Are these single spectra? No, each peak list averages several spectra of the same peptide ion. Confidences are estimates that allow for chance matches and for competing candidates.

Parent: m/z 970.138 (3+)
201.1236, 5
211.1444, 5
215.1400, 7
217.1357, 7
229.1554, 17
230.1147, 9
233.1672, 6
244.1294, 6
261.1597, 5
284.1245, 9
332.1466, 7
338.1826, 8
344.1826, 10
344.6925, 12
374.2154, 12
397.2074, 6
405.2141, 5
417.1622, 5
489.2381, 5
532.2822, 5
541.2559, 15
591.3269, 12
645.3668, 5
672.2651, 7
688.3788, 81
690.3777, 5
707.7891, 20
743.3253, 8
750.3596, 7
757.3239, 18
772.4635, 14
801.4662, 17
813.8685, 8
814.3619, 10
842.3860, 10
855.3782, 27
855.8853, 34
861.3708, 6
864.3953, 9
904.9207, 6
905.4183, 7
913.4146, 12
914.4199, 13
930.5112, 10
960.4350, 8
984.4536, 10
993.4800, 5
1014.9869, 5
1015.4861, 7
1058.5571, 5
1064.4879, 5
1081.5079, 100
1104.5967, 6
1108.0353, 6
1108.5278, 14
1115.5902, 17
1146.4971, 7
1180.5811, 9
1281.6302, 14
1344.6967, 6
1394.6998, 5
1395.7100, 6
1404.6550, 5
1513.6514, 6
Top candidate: FLSDDPDAVADLSAFTQGQELPPGVYR
Certainty: probable
Chemical formula: C130H194N32O44
Calculated mass: 2907.3927 Da
Intensity explained: 28%
Fragment annotation:
233.1672: a2
261.1597: b2
284.1245: PDA internal
338.1826: y2
344.6925: y6^2+
591.3269: y5
688.3788: y6
801.4662: y7
861.3708: b8
930.5112: y8
960.4350: b9
1058.5571: y9
1115.5902: y10
1146.4971: b11
1344.6967: y12

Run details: The sample was obtained from Escherichia coli. The spectra were recorded with HCD fragmentation.